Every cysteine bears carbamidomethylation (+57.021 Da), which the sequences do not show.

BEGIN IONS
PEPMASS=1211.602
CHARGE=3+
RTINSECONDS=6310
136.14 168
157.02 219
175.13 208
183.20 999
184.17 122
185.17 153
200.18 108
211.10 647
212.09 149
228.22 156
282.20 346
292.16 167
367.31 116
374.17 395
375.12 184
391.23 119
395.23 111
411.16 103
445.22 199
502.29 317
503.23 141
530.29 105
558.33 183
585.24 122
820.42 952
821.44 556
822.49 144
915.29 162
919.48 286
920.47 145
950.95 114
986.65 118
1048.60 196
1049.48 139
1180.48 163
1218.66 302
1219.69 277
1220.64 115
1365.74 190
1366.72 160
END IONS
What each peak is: 175.13 [y1], 820.42 [y7], 919.48 [y8], 1048.60 [y9], 1218.66 [y11], 1365.74 [y12], 915.29 [y17++], 185.17 [b2], 282.20 [b3], 395.23 [b4], 558.33 [b5], 367.31 [a4], 136.14 [imm. Y], 821.44 [y7 isotope], 920.47 [y8 isotope], 1049.48 [y9 isotope], 1219.69 [y11 isotope], 1366.72 [y12 isotope]
Ranked matches:
1) ALPIYQTTSYTFDDTSHAAALFGLEVPGNIYTR [0.90]
Mods: none; Calculated mass: 3631.7835 Da; Cleavages seen: 11 of 32; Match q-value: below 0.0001; Protein match: O-acetylhomoserine sulfhydrylase (MSMEG_1652, A0QSZ1); Taxon: Mycolicibacterium smegmatis

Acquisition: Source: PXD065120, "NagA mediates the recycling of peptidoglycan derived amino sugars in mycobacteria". Species sampled: Mycolicibacterium smegmatis. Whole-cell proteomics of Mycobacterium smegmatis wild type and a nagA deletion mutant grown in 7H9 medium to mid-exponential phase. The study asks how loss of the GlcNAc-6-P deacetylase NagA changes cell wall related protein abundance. Sample details: material: whole cells; medium: Middlebrook 7H9; time: mid-exponential phase (OD600 0.8); genotype: nagA deletion mutant. The protease here was trypsin. Data were collected on Orbitrap Fusion. Fragment tolerance: 0.5 m/z.